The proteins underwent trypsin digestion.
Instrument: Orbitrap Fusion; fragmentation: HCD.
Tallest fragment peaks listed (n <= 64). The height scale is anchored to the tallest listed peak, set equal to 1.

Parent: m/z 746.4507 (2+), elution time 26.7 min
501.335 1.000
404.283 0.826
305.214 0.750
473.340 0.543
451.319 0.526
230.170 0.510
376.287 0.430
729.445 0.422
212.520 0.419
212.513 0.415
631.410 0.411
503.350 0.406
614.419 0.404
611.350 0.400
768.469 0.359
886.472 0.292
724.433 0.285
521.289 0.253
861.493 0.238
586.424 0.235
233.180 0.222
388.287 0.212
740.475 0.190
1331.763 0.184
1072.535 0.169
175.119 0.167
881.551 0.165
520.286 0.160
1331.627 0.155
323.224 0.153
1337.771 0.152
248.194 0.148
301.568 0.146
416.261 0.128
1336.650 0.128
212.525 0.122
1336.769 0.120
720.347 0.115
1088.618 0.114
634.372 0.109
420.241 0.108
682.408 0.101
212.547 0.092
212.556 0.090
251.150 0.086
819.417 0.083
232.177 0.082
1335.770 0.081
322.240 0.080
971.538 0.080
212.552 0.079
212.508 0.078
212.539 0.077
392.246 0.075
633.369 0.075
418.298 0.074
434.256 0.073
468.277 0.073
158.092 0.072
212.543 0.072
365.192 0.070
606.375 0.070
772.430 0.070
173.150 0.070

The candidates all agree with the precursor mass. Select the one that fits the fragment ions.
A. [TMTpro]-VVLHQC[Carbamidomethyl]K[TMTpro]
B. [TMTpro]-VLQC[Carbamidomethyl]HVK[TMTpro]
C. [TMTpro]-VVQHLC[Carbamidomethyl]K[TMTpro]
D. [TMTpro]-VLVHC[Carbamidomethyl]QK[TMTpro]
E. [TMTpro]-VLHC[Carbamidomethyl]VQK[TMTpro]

[TMTpro]-VVQHLC[Carbamidomethyl]K[TMTpro], listed as C. Matches among the b and y ions: 7 for A, 4 for B, 10 for C, 4 for D and 4 for E.

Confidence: very high, 99%
Fragment annotation:
305.214 → tag ion
365.192 → VQH internal
376.287 → a1+
404.283 → b1+
451.319 → y1+
503.350 → b2+
611.350 → y2+
631.410 → b3+
724.433 → y3+
740.475 → a4+
768.469 → b4+
861.493 → y4+
881.551 → b5+
1088.618 → y6+